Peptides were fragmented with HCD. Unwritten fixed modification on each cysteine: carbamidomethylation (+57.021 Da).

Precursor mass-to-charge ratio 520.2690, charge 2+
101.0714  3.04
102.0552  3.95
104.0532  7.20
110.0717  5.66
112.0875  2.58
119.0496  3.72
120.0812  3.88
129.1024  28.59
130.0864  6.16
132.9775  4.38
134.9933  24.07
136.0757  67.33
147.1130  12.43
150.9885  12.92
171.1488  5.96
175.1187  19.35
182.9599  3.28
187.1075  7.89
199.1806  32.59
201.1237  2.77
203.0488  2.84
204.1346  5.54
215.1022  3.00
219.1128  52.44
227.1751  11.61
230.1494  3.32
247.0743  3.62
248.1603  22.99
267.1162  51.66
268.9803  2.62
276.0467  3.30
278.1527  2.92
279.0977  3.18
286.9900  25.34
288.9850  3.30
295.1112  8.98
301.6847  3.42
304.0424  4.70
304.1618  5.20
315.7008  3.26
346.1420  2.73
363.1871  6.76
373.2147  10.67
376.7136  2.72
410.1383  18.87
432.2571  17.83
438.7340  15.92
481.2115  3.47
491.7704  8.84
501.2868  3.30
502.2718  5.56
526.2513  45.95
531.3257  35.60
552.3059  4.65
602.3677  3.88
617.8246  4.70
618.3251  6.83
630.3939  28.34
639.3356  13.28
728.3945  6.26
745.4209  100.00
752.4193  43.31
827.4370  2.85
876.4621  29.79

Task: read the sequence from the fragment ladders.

With m/z 520.2690 and charge 2+, the precursor has a neutral mass of 1038.523 Da.

y ions, from the C-terminus, starting at water plus a proton (19.018):
y1 175.1187: +156.1009 = R
y2 304.1618: +129.0431 = E
y3 432.2571: +128.0953 = K
y4 531.3257: +99.0686 = V
y5 630.3939: +99.0682 = V
y6 745.4209: +115.0270 = D
y7 876.4621: +131.0412 = M
From the final y ion to the full peptide (MH+): 163.07 = Y

Starting from a proton (1.007), the b series reads from the N-terminus:
b2 295.1112: +294.1039 = perhaps F + M(+15.99), or M + Y (order unknown)
b3 410.1383: +115.0271 = D

Matched to YMDVVKER, 1038.517 Da calc.

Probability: 99%
Annotated peaks: 745.4209 y(6), 136.0757 imm(Y), 267.1162 a(2), 531.3257 y(4), 876.4621 y(7), 630.3939 y(5), 175.1187 y(1), 410.1383 b(3), 432.2571 y(3), 438.7340 y(7)++, 373.2147 y(6)++, 295.1112 b(2), 187.1075 internal DV-CO, 104.0532 imm(M), 728.3945 y(6)-NH3, 304.1618 y(2), 102.0552 imm(E), 247.0743 internal MD, 315.7008 y(5)++, 215.1022 internal DV, 346.1420 internal MDV, 112.0875 imm(R-NH3)